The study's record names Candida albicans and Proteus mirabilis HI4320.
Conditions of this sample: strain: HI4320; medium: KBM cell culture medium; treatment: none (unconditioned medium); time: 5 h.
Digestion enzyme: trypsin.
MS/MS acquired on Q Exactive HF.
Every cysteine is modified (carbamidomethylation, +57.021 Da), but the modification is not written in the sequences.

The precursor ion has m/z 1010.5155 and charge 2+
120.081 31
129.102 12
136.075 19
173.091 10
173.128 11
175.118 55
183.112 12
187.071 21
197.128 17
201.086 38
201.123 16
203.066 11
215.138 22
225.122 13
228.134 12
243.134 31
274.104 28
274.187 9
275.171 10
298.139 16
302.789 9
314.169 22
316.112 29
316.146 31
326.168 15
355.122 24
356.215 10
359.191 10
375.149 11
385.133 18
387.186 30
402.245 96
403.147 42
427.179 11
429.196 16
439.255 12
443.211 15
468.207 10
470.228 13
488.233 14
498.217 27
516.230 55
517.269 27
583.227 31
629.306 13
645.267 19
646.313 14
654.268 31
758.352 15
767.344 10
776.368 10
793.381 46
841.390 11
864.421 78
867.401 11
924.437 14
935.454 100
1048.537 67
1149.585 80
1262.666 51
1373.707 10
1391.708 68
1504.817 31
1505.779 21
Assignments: imm. F (120.08); int(AE-28) (173.09); a2 (173.13); y1 (175.12); b2-18 (183.11); int(DA) (187.07); int(LT-18) (197.13); int(AE) (201.09); b2 (201.12); int(SD) (203.07); int(LT) (215.14); int(EI-18) (225.12); int(QV) (228.13); int(EI) (243.13); int(SDA) (274.10); y2 (274.19); b3-18 (298.14); int(AEI) (314.17); int(DAE) (316.11); b3 (316.15); int(IEL) (356.22); a4 (359.19); b4 (387.19); y3 (402.25); int(SDAE) (403.15); int(DAEI) (429.20); int(AEIE) (443.21); a5 (488.23); b5-18 (498.22); b5 (516.23); y4 (517.27); b6 (629.31); y5 (646.31); b7 (758.35); y6 (793.38); y7 (864.42); y8 (935.45); y9 (1048.54); y10 (1149.59); y11 (1262.67); y12-18 (1373.71); y12 (1391.71)
Candidate peptides: {"LSDAEIELTLAAFEDQVR": "almost certain, 99%"}
Modified residues: none | Elemental formula: C88H142N22O32 | Theoretical neutral mass: 2019.0161 Da | Precursor mass error: +0.2 ppm | Intensity explained: 79% | Bonds covered: 16 of 17 | Protein's organism: Proteus mirabilis | Order not fixed by the main ion series: L1-S2